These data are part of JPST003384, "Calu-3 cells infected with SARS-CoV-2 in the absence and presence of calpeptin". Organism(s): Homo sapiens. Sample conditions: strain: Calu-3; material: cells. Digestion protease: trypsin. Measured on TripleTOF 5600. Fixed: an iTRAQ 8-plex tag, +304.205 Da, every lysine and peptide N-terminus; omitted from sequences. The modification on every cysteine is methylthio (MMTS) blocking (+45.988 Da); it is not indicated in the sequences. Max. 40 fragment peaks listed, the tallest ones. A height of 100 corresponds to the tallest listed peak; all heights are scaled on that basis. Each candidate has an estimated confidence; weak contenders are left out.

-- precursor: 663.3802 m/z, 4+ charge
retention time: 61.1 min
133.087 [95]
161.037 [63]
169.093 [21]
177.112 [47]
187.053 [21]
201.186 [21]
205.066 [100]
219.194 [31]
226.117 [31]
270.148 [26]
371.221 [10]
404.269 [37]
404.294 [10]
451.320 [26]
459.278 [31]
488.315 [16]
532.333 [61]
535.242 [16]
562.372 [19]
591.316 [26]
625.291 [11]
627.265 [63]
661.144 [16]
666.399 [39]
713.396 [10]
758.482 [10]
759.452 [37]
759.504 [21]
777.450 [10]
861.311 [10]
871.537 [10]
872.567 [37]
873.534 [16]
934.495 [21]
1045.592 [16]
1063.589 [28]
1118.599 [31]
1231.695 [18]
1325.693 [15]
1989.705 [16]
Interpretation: VQLNLMDLVSGIPATQSQK
Estimated confidence: strong, 90%
PTMs: only the fixed ones
Bonds covered: 9 of 18
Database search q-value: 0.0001
Taxon: Homo sapiens
Residues whose order the peaks leave open: L3-N4, M6-D7, V9-I12, P13-Q16, S17-Q18
Ion assignments:
133.087 [95] "?"
161.037 [63] "?"
169.093 [21] "?"
177.112 [47] "?"
187.053 [21] "?"
201.186 [21] "?"
205.066 [100] "?"
219.194 [31] "?"
226.117 [31] "?"
270.148 [26] "?"
371.221 [10] "?"
404.269 [37] "b1"
404.294 [10] "?"
451.320 [26] "y1"
459.278 [31] "?"
488.315 [16] "?"
532.333 [61] "b2"
535.242 [16] "?"
562.372 [19] "?"
591.316 [26] "?"
625.291 [11] "?"
627.265 [63] "?"
661.144 [16] "?"
666.399 [39] "y3"
713.396 [10] "?"
758.482 [10] "?"
759.452 [37] "b4"
759.504 [21] "?"
777.450 [10] "y4-NH3"
861.311 [10] "?"
871.537 [10] "?"
872.567 [37] "b5"
873.534 [16] "?"
934.495 [21] "?"
1045.592 [16] "y7-H2O"
1063.589 [28] "y7"
1118.599 [31] "b7"
1231.695 [18] "b8"
1325.693 [15] "?"
1989.705 [16] "?"